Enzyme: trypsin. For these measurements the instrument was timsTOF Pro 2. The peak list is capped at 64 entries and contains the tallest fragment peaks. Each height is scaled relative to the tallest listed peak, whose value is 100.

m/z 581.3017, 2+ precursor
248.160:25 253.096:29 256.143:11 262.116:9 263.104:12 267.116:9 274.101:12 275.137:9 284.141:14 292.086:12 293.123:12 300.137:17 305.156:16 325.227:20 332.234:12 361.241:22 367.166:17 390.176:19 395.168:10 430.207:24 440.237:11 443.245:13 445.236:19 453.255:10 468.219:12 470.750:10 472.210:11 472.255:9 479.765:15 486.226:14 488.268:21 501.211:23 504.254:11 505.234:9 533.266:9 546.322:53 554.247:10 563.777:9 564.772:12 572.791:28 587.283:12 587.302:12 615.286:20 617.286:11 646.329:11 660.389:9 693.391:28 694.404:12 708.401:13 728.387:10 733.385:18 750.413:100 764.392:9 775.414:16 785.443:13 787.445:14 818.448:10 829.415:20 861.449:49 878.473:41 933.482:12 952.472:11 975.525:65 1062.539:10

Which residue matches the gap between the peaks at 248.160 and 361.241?
Difference 113.081, in line with leucine or isoleucine (L/I) (residue mass 113.084).

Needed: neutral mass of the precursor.
A neutral mass of 1160.589 Da follows from (m/z − 1.00728) × 2.

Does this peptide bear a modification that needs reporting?
No, none to report.

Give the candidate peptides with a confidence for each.
WPQGFGQLTK 0.99

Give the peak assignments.
750.41 [y7], 975.53 [y9], 546.32 [y5], 861.45 [y8-NH3], 878.47 [y8], 693.39 [y6], 572.79 [prec-NH3++], 248.16 [y2], 430.21 [PQGF internal], 361.24 [y3], 488.27 [y9++], 615.29 [PQGFGQ internal], 390.18 [QGFG internal], 733.39 [y7-NH3], 284.14 [b2], 256.14 [a2], 395.17 [b3-NH3], 262.12 [GFG internal]

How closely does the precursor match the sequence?
Calculation gives m/z 581.3062, hence an error of -7.7 ppm.

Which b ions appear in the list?
b2.

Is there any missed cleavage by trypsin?
It has none.